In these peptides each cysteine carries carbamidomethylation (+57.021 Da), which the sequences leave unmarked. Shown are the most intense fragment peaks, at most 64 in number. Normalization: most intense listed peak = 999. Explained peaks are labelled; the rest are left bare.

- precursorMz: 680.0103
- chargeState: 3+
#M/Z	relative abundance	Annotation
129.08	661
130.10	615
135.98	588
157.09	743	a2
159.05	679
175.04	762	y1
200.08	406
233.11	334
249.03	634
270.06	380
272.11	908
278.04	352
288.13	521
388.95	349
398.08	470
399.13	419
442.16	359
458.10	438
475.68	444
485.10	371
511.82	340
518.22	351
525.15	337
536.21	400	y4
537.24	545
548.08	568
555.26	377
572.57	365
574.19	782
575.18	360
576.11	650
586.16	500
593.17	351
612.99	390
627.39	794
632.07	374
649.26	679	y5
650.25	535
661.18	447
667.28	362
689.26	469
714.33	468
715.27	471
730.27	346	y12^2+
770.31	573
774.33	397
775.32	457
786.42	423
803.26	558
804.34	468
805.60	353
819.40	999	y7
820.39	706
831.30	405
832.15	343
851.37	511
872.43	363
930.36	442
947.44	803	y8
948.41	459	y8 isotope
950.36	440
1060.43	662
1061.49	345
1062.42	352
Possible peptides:
1. AIQHEM[Oxidation]DHLQGILFVDR: 99%
Chemical formula: C89H140N26O27S
Mass error: -0.6 ppm
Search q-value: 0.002
Stretches of unproven order: A1-E5, M6-L9, G11-I12, F14-D16

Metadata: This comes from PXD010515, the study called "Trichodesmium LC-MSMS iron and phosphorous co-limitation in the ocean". The material is from Trichodesmium erythraeum IMS101. Recorded for this sample: strain: IMS101. Protein digestion was performed with trypsin. These spectra were measured on Orbitrap Fusion. The fragment scans are low resolution (about ±0.5 m/z).